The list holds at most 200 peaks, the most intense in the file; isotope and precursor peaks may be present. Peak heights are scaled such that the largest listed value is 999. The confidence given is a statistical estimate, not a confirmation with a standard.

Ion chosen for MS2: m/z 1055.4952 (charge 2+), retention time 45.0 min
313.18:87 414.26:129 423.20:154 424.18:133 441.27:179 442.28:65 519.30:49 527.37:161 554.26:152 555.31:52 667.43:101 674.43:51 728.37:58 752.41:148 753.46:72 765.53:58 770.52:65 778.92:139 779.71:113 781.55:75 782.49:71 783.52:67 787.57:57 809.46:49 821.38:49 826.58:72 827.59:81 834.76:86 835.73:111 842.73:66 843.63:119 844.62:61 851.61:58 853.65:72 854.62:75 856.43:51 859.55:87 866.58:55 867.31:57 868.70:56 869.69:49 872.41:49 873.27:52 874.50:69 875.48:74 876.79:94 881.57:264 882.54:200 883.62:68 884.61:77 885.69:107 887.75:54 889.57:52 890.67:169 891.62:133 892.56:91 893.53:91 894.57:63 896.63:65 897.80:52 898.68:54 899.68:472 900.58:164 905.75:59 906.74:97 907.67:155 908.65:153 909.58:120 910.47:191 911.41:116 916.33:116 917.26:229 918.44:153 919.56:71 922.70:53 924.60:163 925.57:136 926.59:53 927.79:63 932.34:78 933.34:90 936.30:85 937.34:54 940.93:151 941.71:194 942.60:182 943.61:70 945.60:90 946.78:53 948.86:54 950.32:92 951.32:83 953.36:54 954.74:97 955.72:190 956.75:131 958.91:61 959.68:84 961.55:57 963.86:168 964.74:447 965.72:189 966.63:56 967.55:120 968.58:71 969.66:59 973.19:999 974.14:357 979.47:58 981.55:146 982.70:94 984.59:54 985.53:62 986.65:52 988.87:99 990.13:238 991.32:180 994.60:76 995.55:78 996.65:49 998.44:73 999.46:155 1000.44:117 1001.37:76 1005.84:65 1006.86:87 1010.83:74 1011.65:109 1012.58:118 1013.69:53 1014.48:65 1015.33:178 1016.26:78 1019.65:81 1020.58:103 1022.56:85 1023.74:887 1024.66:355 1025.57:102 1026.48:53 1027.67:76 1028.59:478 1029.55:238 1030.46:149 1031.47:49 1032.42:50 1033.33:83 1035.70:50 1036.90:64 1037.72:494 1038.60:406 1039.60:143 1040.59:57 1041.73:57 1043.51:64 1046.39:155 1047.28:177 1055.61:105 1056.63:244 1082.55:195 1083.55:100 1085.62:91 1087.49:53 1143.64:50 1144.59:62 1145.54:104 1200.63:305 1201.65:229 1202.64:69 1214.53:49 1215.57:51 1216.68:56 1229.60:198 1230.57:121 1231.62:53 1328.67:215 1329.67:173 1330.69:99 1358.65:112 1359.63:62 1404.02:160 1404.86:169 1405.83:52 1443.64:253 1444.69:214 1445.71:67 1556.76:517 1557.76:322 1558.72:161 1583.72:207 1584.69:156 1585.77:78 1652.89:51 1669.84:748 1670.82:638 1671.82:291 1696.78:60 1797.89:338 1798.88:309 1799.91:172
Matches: {"IYHLPQEFGDQDILQM[Oxidation]F": "weak", "IYHLPQEFGDQDLLQM[Oxidation]F": "weak"}
Annotated peaks for the first candidate: [(313.18, "y2+ +M[Oxidation]F"), (441.27, "y3+ +Q"), (554.26, "y4+ +L"), (667.43, "y5+ +I"), (910.47, "y7+ +QD"), (1082.55, "y9+ +GD"), (1229.60, "y10+ +F"), (1358.65, "y11+ +E"), (1583.72, "y13+ +PQ"), (1696.78, "y14+ +L"), (414.26, "b3+ +IYH"), (527.37, "b4+ +L"), (752.41, "b6+ +PQ"), (881.57, "b7+ +E"), (1028.59, "b8+ +F"), (1085.62, "b9+ +G"), (1200.63, "b10+ +D"), (1328.67, "b11+ +Q"), (1443.64, "b12+ +D"), (1556.76, "b13+ +I"), (1669.84, "b14+ +L"), (1797.89, "b15+ +Q"), (899.68, "b15++"), (973.19, "b16++ +M[Oxidation]"), (423.20, "y3-H2O+"), (1652.89, "b14-NH3+"), (1046.39, "parent-H2O++"), (442.28, "y3+ iso1"), (555.31, "y4+ iso1"), (753.46, "b6+ iso1"), (911.41, "y7+ iso1"), (1029.55, "b8+ iso1"), (1083.55, "y9+ iso1"), (1201.65, "b10+ iso1"), (1230.57, "y10+ iso1"), (1329.67, "b11+ iso1"), (1359.63, "y11+ iso1"), (1444.69, "b12+ iso1"), (1557.76, "b13+ iso1"), (1584.69, "y13+ iso1"), (1670.82, "b14+ iso1"), (1798.88, "b15+ iso1")]

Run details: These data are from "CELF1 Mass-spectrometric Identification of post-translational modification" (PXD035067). The sample derives from Homo sapiens. The sample: strain: MCF-10A; material: cells, GFP-CELF1 immunoprecipitate gel band; genotype: overexpression of GFP-tagged wild-type CELF1; extract: chymotrypsin digest. Digestion of the proteins employed chymotrypsin. How were the spectra acquired? On Orbitrap Fusion Lumos, using CID. Low-resolution MS/MS; allow 0.5 m/z on fragment masses.